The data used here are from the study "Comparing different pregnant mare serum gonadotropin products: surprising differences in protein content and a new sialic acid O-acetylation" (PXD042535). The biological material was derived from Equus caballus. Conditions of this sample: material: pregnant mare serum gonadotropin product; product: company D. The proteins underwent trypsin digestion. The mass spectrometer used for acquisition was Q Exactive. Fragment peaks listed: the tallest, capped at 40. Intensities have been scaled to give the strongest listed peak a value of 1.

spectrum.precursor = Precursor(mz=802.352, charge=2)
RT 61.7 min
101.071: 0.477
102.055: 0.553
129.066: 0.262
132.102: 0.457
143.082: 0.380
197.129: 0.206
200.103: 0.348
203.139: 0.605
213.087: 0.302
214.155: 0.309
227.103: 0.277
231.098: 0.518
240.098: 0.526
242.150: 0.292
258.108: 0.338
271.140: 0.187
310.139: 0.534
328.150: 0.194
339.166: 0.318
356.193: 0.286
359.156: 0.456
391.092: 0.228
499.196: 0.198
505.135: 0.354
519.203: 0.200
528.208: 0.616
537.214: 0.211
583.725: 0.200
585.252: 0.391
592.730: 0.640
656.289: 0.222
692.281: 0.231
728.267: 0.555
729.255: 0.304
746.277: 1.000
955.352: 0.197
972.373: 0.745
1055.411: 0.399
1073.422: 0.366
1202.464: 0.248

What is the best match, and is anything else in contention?
QLNC[Carbamidomethyl]DDPETEQAAL (0.99)

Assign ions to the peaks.
a1 at 101.07, imm E at 102.06, y1 at 132.10, AA internal at 143.08, QA internal at 200.10, y2 at 203.14, DP internal at 213.09, a2 at 214.16, PE internal at 227.10, ET internal at 231.10, EQ-H2O internal at 240.10, b2 at 242.15, EQ internal at 258.11, QAA internal at 271.14, PET-H2O internal at 310.14, PET internal at 328.15, b3-NH3 at 339.17, b3 at 356.19, TEQ internal at 359.16, C[Carbamidomethyl]DD internal at 391.09, b4-NH3 at 499.20, NC[Carbamidomethyl]DD internal at 505.14, PETEQ internal at 585.25, PETEQA internal at 656.29, b6-H2O at 728.27, b6-NH3 at 729.26, b6 at 746.28, b8-NH3 at 955.35, b8 at 972.37, b9-H2O at 1055.41, b9 at 1073.42, b10 at 1202.46

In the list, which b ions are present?
b2, b3, b6, b8, b9 and b10.

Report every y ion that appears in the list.
y1 and y2.

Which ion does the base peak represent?
Assignment for m/z 746.277: b6, i.e. the first 6 residues (QLNCDD), charge 1+.

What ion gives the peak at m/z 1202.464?
Identity of m/z 1202.464: b10 - the first 10 residues (QLNCDDPETE), charge 1+.